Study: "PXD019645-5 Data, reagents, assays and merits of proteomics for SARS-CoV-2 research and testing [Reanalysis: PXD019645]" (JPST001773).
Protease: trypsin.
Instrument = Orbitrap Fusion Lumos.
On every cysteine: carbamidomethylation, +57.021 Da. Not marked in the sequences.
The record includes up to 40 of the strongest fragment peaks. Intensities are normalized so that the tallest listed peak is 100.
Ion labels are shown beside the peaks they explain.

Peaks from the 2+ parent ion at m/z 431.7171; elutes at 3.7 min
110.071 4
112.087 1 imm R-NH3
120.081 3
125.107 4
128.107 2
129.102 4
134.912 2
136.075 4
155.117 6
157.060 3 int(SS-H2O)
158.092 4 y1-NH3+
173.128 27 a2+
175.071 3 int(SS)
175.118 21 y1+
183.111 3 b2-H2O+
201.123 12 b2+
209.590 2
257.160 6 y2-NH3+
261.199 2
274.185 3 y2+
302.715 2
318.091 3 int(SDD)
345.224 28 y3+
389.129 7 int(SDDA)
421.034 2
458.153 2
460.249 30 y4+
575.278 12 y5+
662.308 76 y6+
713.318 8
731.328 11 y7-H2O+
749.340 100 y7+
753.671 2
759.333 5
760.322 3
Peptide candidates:
#1 LSSDDAVR [99%]
Mass error: +0.5 ppm
Bonds covered: 7 of 7
Precursor neutral mass: 861.420 Da